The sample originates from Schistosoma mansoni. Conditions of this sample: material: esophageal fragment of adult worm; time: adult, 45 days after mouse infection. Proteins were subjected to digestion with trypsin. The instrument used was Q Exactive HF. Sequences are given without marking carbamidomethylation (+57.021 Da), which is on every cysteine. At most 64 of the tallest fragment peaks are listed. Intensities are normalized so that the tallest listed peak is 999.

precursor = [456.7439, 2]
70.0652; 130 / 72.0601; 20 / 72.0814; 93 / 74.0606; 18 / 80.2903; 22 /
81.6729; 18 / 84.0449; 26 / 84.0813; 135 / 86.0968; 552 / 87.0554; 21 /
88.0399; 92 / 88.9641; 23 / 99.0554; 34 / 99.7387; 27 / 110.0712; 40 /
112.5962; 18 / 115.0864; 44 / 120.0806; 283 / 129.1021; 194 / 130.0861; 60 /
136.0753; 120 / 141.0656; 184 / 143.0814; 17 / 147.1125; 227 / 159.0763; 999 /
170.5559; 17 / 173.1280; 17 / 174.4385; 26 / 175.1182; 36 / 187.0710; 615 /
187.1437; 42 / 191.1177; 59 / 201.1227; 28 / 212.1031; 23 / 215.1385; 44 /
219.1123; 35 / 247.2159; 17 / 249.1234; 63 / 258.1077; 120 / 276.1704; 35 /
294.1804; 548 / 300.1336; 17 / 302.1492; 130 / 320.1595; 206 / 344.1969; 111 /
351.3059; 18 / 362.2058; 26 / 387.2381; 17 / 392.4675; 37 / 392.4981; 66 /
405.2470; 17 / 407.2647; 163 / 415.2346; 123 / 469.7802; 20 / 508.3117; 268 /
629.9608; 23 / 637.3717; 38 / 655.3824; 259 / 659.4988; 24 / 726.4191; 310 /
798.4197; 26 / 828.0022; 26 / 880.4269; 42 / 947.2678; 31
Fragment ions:
Imm-T 74.0606
Imm-K-NH3 84.0813
Imm-L/I 86.0968
a(1) 88.0399
int(AA-CO) 115.0864
Imm-F 120.0806
y(1)-H2O 129.1021
y(1)-NH3 130.0861
int(AA) 143.0814
y(1) 147.1125
a(2) 159.0763
b(2) 187.0710
int(TI-CO) 187.1437
int(AF-CO) 191.1177
int(TI) 215.1385
int(AF) 219.1123
int(FT) 249.1234
b(3) 258.1077
y(2)-H2O 276.1704
y(2) 294.1804
int(AFT-H2O) 302.1492
int(AFT) 320.1595
int(FTI-H2O) 344.1969
int(FTI) 362.2058
y(3) 407.2647
y(4) 508.3117
y(5)-H2O 637.3717
y(5) 655.3824
y(6) 726.4191
Best candidate: DAAFTIFK (firm, 99%)
Theoretical neutral mass: 911.4753 Da; Precursor error: -2.2 ppm; Matched intensity: 80%; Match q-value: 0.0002; Measured neutral mass: 911.473 Da; Order not shown by the fragments: D1-A2